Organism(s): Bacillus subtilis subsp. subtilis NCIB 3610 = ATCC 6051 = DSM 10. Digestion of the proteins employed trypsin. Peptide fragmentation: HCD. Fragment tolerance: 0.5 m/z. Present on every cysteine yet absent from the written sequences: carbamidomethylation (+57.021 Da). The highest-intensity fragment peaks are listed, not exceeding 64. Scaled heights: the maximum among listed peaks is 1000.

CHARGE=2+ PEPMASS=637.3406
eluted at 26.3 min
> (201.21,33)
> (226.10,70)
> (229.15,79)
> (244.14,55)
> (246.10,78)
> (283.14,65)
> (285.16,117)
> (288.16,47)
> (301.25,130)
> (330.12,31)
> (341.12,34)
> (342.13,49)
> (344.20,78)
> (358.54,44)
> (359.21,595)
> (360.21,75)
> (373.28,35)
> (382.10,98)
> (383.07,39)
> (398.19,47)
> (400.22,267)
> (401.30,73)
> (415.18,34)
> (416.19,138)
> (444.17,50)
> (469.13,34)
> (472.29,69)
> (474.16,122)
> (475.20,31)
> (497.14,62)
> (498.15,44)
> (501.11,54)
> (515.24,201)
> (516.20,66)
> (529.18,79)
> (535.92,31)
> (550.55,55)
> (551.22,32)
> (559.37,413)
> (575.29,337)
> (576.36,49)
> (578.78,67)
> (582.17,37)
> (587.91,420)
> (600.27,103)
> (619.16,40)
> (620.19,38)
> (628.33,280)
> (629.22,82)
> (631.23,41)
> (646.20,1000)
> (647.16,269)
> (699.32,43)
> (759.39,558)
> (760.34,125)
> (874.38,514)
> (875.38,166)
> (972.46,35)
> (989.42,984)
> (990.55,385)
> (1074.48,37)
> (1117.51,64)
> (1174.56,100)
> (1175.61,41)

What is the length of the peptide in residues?
Residue count: 12.

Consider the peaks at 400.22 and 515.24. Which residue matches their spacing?
The gap equals 115.02 and corresponds to aspartate (D), which has a residue mass of 115.03.

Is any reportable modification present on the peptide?
None to report.

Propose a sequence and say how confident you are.
VGKDDIATDIAR, probability 0.99

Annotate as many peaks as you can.
246.10 is y2, 359.21 is y3, 474.16 is y4, 575.29 is y5, 646.20 is y6, 759.39 is y7, 874.38 is y8, 989.42 is y9, 1117.51 is y10, 559.37 is y10^2, 1174.56 is y11, 587.91 is y11^2, 285.16 is b3, 400.22 is b4, 515.24 is b5, 699.32 is b7, 229.15 is y2-17, 342.13 is y3-17, 972.46 is y9-17, 382.10 is b4-18, 497.14 is b5-18, 600.27 is a6, 360.21 is y3 M+1, 401.30 is b4 M+1, 475.20 is y4 M+1, 516.20 is b5 M+1, 576.36 is y5 M+1, 647.16 is y6 M+1, 760.34 is y7 M+1, 875.38 is y8 M+1, 990.55 is y9 M+1, 1175.61 is y11 M+1

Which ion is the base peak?
The m/z 646.20 peak is y6, meaning the last 6 residues (ATDIAR), charge 1+.

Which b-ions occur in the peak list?
b3, b4, b5 and b7.

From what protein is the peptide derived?
L-Ala-D/L-Glu epimerase (ykfB, O34508), residues 163 to 174.